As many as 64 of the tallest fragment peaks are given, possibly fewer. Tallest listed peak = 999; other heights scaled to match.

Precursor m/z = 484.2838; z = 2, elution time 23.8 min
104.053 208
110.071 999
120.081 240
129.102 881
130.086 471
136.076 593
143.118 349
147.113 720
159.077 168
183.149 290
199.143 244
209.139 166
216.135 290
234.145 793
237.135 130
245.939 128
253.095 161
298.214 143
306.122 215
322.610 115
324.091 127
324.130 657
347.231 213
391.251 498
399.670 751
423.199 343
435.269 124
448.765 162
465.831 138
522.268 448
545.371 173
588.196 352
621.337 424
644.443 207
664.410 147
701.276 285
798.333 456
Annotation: 147.113 is y1 | 234.145 is y2 | 347.231 is y3 | 545.371 is y5 | 391.251 is y7^2 | 448.765 is y8^2 | 324.130 is b3 | 423.199 is b4 | 522.268 is b5 | 621.337 is b6 | 129.102 is y1-18 | 130.086 is y1-17 | 216.135 is y2-18 | 306.122 is b3-18 | 159.077 is a2 | 199.143 is internal-VV | 209.139 is internal-HV-28 | 237.135 is internal-HV | 253.095 is internal-DH | 298.214 is internal-VVV | 435.269 is internal-HVVV | 110.071 is imm H
Likeliest peptide: ADHVVVISK (firm)
PTMs: none | Elemental formula: C43H74N12O13 | Calculated mass: 966.5498 Da | Precursor error: +3.3 ppm | Explained intensity: 66% | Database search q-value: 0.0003 | Termini: one end was not made by the enzyme | Residues the ladder does not order: none

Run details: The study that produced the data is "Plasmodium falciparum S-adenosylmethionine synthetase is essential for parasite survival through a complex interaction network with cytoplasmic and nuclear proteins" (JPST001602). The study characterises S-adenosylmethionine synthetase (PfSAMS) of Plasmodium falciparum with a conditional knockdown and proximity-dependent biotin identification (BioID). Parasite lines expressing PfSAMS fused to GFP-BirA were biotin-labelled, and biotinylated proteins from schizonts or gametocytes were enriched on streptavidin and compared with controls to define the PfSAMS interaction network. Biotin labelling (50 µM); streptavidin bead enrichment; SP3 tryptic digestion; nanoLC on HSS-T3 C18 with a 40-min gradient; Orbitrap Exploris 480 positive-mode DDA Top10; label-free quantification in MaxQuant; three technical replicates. Recorded for this sample: organism: Plasmodium falciparum; strain: NF54; extract: streptavidin pull-down of biotinylated proteins; method: nanoLC-MS/MS Orbitrap Exploris 480 DDA positive mode. Cleavage enzyme: trypsin. The spectra were recorded with HCD fragmentation.